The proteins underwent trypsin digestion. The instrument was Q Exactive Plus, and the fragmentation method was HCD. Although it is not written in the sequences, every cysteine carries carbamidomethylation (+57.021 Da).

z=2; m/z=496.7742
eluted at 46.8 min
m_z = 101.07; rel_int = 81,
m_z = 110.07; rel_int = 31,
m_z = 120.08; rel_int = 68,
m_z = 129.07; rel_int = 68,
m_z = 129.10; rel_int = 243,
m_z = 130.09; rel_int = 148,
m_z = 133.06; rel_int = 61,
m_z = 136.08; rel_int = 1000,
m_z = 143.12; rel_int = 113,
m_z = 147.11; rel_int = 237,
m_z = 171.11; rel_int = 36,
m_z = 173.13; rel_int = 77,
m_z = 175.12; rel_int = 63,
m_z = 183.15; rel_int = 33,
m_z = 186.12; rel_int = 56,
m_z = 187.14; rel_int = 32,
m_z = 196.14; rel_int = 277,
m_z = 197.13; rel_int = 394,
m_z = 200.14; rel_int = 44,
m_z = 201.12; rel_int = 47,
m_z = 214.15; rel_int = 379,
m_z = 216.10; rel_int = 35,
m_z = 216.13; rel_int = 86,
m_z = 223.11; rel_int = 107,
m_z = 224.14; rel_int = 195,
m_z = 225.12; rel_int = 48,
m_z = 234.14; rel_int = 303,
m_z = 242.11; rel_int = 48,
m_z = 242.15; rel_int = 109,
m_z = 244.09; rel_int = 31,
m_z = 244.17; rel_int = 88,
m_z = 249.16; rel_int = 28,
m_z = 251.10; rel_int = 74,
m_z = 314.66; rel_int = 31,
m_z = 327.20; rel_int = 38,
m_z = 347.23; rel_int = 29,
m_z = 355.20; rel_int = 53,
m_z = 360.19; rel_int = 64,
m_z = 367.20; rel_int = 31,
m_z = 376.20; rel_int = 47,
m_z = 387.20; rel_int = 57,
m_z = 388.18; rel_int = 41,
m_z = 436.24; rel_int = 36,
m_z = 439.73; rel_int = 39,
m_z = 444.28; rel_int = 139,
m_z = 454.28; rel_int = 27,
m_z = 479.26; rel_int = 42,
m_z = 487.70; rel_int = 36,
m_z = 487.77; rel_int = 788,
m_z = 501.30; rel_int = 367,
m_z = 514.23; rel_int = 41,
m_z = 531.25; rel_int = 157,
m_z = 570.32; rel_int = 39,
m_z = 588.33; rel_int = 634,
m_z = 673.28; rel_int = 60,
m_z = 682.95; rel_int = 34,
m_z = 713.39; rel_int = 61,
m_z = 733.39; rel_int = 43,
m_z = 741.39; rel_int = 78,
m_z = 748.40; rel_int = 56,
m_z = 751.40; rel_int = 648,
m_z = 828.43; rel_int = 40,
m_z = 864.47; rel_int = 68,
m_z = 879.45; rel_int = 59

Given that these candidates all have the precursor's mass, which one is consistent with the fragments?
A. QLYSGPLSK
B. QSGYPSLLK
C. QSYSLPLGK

A, peptide QLYSGPLSK. b and y ions matched in the spectrum: 10 for A, 3 for B and 3 for C.

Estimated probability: 0.99
Marked peaks: a1 101.07; y1-H2O 129.10; y1-NH3 130.09; imm Y 136.08; y1 147.11; int. LS-CO 173.13; int. LS 201.12; a2 214.15; y2-H2O 216.13; int. YS-CO 223.11; b2-H2O 224.14; b2-NH3 225.12; y2 234.14; int. SGP 242.11; b2 242.15; int. YS 251.10; y3 347.23; int. SGPL 355.20; y7-H2O 2+ 367.20; y7 2+ 376.20; b3-H2O 387.20; b3-NH3 388.18; y4 444.28; precursor-H2O 2+ 487.77; y5 501.30; b5-H2O 531.25; y6-H2O 570.32; y6 588.33; y7-H2O 733.39; b7-H2O 741.39; y7 751.40; b8-H2O 828.43; y8 864.47